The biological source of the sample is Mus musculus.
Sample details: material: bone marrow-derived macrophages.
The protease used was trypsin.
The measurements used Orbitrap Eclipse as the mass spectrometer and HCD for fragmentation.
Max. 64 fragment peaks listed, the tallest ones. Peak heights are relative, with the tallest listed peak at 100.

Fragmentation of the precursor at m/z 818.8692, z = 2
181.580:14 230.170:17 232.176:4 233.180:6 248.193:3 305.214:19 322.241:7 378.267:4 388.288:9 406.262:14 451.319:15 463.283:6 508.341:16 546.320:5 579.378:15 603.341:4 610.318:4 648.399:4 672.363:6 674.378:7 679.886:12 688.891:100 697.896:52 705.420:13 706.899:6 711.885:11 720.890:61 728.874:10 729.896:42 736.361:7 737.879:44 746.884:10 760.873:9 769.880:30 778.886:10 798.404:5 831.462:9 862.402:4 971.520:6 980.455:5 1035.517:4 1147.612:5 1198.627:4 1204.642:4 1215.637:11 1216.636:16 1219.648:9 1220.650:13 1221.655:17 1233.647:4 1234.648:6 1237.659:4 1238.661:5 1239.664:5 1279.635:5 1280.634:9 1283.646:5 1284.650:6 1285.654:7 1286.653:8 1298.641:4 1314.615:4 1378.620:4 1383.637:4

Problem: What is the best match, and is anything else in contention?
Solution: [TMTpro]-TGM[Oxidation]GS[Phospho]GS[Phospho]AGK[TMTpro] (0.99)

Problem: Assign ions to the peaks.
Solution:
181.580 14 ?
230.170 17 ?
232.176 4 ?
233.180 6 ?
248.193 3 ?
305.214 19 tag ion
322.241 7 ?
378.267 4 a1
388.288 9 ?
406.262 14 b1
451.319 15 y1
463.283 6 b2
508.341 16 y2
546.320 5 b3-CH4SO
579.378 15 y3
603.341 4 b4-CH4SO
610.318 4 b3
648.399 4 y4-H3PO4
672.363 6 ?
674.378 7 ?
679.886 12 ?
688.891 100 ?
697.896 52 ?
705.420 13 y5-H3PO4
706.899 6 ?
711.885 11 ?
720.890 61 ?
728.874 10 ?
729.896 42 ?
736.361 7 b5-H3PO4
737.879 44 ?
746.884 10 ?
760.873 9 ?
769.880 30 p-H3PO4++
778.886 10 ?
798.404 5 ?
831.462 9 ?
862.402 4 ?
971.520 6 ?
980.455 5 ?
1035.517 4 ?
1147.612 5 ?
1198.627 4 ?
1204.642 4 ?
1215.637 11 ?
1216.636 16 ?
1219.648 9 ?
1220.650 13 ?
1221.655 17 ?
1233.647 4 ?
1234.648 6 ?
1237.659 4 ?
1238.661 5 ?
1239.664 5 ?
1279.635 5 ?
1280.634 9 ?
1283.646 5 ?
1284.650 6 ?
1285.654 7 ?
1286.653 8 ?
1298.641 4 ?
1314.615 4 ?
1378.620 4 ?
1383.637 4 ?

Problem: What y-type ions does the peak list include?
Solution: y1, y2 and y3.